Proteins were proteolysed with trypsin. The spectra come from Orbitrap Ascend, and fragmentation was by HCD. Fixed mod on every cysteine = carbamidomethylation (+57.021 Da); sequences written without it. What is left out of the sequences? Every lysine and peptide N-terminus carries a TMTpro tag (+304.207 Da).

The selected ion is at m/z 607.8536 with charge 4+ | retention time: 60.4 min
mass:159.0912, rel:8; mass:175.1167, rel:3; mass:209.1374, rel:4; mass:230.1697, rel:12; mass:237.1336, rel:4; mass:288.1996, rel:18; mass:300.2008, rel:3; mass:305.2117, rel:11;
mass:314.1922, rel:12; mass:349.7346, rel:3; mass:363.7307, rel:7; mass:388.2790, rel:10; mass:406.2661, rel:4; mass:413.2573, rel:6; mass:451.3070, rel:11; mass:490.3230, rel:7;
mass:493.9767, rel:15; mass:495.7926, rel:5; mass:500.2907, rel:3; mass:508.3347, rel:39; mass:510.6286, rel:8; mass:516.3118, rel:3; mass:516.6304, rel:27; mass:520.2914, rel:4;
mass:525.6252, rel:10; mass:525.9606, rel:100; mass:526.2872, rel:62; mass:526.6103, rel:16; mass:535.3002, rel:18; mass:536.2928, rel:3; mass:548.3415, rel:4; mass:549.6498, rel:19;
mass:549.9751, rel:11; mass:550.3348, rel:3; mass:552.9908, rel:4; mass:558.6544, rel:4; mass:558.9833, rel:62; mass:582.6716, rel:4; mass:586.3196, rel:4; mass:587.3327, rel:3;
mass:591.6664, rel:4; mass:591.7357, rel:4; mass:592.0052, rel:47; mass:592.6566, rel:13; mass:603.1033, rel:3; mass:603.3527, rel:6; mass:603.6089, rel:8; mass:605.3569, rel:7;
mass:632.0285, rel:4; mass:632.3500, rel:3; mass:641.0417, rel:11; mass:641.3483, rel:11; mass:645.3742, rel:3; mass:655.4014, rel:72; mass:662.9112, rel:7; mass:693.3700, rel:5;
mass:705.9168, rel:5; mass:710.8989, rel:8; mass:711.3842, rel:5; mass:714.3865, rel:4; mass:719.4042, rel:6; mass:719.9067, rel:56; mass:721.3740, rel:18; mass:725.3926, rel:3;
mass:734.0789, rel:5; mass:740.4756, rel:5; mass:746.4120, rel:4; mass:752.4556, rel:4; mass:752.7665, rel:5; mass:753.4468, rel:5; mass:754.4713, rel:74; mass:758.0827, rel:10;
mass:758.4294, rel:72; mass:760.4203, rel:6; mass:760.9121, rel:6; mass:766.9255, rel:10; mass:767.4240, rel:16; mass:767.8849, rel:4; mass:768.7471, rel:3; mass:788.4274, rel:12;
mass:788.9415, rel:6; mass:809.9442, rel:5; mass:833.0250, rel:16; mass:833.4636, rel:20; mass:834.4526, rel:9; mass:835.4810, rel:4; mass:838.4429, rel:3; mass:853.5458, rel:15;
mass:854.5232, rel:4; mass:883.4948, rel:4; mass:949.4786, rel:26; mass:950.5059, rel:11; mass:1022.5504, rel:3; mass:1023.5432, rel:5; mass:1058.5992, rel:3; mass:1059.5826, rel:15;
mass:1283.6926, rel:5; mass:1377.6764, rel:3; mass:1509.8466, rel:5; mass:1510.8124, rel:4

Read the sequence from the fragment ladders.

With a charge of 4+, the precursor at m/z 607.8536 amounts to 2427.385 Da as a neutral molecule.

From the C-terminus, the y series, with water plus one proton (19.018) as its origin:
y2 508.3347: +489.3169 = perhaps G + K(+304.21) (order unknown)
y3 655.4014: +147.0667 = F
y4 754.4713: +99.0699 = V
y5 853.5458: +99.0745 = V
Step from the last y ion to MH+: 1574.85 = an unresolved gap

Beginning at a proton (1.007), read the b ions from the N-terminus:
b1 406.2661: +405.2588 = T with the terminal +304.21
b2 535.3002: +129.0341 = E
b3 721.3740: +186.0738 = W
b4 834.4526: +113.0786 = L/I
b5 949.4786: +115.0260 = D

b 949.4786 plus y 853.5458 differs from the neutral mass plus two protons by 626.38 = an unresolved gap

The steps fix TEWLD[626.38]VVF[489.3169], where a mass stands for residues that they leave open. L is written for L/I.

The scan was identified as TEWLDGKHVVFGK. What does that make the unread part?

626.38 = GK[TMTpro]H (calculated 626.382)
489.3169 = GK[TMTpro] (calculated 489.324)
Calculated mass 2427.410 Da; observed 2427.385 Da.

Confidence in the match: secure
Peak annotations:
ion	m/z
y2	508.3347
y3	655.4014
y4	754.4713
y5	853.5458
y6²⁺	495.7926
y8²⁺	740.4756
y8³⁺	493.9767
y10²⁺	854.5232
y11³⁺	632.0285
b1	406.2661
b2	535.3002
b3	721.3740
b4	834.4526
b5	949.4786
b7²⁺	719.9067
b8²⁺	788.4274
b8³⁺	525.9606
b9³⁺	558.9833
b10³⁺	592.0052
b11³⁺	641.0417
y2-H2O	490.3230
b7-H2O²⁺	710.8989
b7-NH3²⁺	711.3842
a3	693.3700
precursor-H2O⁴⁺	603.3527
precursor-NH3⁴⁺	603.6089
int. HV-CO	209.1374
int. HV	237.1336
int. DGK	605.3569
imm W	159.0912
whole tag	305.2117